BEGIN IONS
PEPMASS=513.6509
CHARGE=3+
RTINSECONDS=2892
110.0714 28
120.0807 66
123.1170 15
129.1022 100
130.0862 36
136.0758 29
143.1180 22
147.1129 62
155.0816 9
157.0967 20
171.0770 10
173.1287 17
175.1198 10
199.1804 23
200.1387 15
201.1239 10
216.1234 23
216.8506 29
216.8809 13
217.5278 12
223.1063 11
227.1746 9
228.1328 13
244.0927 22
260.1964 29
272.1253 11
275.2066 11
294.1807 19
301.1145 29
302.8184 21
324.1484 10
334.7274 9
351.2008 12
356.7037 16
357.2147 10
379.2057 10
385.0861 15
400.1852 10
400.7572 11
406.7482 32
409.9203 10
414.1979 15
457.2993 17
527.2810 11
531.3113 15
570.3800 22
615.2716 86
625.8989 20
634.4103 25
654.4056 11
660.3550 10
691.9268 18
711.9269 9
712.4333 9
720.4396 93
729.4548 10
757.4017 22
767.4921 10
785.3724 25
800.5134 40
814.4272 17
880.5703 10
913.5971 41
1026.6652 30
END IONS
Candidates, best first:
1. VGDQILLAIRGQKK (high, 99%)
Modifications: none
Mass error: +0.3 ppm
Explained intensity: 48%
Protein: Large ribosomal subunit protein uL14m (Mrpl14, Q9D1I6)
Species: Mus musculus
Marked peaks:
129.1022 → a2
130.0862 → y1-17
147.1129 → y1
157.0967 → b2
199.1804 → int. IL-28
227.1746 → int. IL
244.0927 → int. DQ
272.1253 → b3
275.2066 → y2
301.1145 → int. GDQ
400.1852 → b4
400.7572 → y7(2+)
414.1979 → int. GDQI
457.2993 → y8(2+)
570.3800 → y10(2+)
625.8989 → y11-17(2+)
634.4103 → y11(2+)
691.9268 → y12(2+)
711.9269 → y13-17(2+)
712.4333 → y6-17
720.4396 → y13(2+)
800.5134 → y7
913.5971 → y8
1026.6652 → y9

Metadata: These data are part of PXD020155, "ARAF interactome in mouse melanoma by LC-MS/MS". Origin (species): Mus musculus. Sample details: strain: NRAS-mutated mouse melanoma cells; material: cultured melanoma cells; medium: HAM F-12 with 10% fetal bovine serum; extract: anti-ARAF immunoprecipitation, on-bead tryptic digest. Peptides were generated by digestion with trypsin. Tandem mass spectra were obtained on Q Exactive HF-X by means of HCD fragmentation.